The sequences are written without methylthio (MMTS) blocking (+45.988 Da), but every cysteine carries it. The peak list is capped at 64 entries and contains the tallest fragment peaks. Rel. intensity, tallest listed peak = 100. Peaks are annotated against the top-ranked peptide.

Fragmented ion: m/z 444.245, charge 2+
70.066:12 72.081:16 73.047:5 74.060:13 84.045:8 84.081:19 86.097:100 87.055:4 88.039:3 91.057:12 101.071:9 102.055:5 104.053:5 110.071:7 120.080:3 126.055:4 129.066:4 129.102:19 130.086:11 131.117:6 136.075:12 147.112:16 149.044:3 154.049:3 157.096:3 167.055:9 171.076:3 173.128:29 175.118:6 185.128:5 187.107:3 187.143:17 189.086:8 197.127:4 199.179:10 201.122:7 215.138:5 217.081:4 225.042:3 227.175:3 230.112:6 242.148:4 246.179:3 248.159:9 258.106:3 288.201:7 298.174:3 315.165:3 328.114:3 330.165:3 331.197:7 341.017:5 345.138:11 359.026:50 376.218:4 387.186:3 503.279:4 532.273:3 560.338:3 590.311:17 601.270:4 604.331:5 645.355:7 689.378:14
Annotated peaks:
147.112  y1 +K
248.159  y2 +T
503.279  y5 +ASP
590.311  y6 +S
689.378  y7 +V
298.174  b3 +TPV
129.102  y1-H2O
130.086  y1-NH3
74.060  a1
70.066  immonium P
72.081  immonium V
84.081  immonium K-NH3
Proposed peptides:
1. TPVSASPTK: 99%
Modified residues: none
Elemental formula: C38H66N10O14
Cleavages seen: 5 of 8
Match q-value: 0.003
From protein: Transcriptional repressor XBP1 (XBP1, P40489)
Residues: 141-149
Measured neutral mass: 886.475 Da
Order not shown by the fragments: T1-P2, A5-P7

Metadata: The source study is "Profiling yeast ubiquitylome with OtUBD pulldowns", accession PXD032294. Biological source: Saccharomyces cerevisiae. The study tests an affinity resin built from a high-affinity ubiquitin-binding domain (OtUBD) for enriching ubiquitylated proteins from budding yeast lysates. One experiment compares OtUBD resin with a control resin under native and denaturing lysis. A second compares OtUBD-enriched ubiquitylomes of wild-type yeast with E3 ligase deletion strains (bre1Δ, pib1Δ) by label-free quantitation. Conditions of this sample: material: whole cell lysate, affinity pulldown eluate; medium: YPD; time: mid-exponential phase. Protein cleavage by trypsin. Source instrument: Q Exactive.